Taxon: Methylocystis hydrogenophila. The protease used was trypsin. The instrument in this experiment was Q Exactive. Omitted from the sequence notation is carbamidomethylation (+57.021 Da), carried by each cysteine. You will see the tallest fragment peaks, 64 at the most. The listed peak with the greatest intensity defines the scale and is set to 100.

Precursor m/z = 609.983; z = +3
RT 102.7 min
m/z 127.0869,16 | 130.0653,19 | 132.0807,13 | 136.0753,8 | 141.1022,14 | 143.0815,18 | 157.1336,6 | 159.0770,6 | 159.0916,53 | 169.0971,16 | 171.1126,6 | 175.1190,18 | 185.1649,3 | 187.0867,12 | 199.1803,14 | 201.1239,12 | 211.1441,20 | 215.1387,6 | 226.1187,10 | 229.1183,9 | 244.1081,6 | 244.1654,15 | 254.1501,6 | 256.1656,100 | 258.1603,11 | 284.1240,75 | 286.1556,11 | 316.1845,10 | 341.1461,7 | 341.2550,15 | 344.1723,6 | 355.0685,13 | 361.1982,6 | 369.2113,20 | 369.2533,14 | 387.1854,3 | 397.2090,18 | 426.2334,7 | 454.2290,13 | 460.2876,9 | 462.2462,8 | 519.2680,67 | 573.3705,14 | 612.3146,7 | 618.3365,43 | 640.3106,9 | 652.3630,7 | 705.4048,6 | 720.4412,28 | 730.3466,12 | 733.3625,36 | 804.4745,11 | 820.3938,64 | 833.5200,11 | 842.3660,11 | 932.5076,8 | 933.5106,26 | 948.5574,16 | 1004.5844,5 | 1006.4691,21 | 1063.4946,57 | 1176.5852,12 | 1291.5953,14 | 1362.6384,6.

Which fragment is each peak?
y1	175.1190
y2	361.1982
y3	462.2462
y4	519.2680
y5	618.3365
y6	733.3625
y7	820.3938
y8	1006.4691
y9	1063.4946
y10	1176.5852
y11	1291.5953
y12	1362.6384
y13^2	730.3466
b2	143.0815
b3	256.1656
b4	369.2533
b7	652.3630
y2-NH3	344.1723
a4	341.2550
PA-CO internal	141.1022
PA internal	169.0971
IG internal	171.1126
DI-CO internal	201.1239
IP internal	211.1441
DI internal	229.1183
GW internal	244.1081
PAD internal	284.1240
IPAD internal	397.2090
PADIG internal	454.2290
PADIGW internal	640.3106
imm(W)	159.0916

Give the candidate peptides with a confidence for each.
AALIPADIGWSDVGTWR (near certain, 99%)
Probably mixed in: ASLDLFIATLR [z=2] - b2 159.0770, b4 387.1854, y4 460.2876, y5 573.3705, y6 720.4412, y7 833.5200, b9 932.5076, y8 948.5574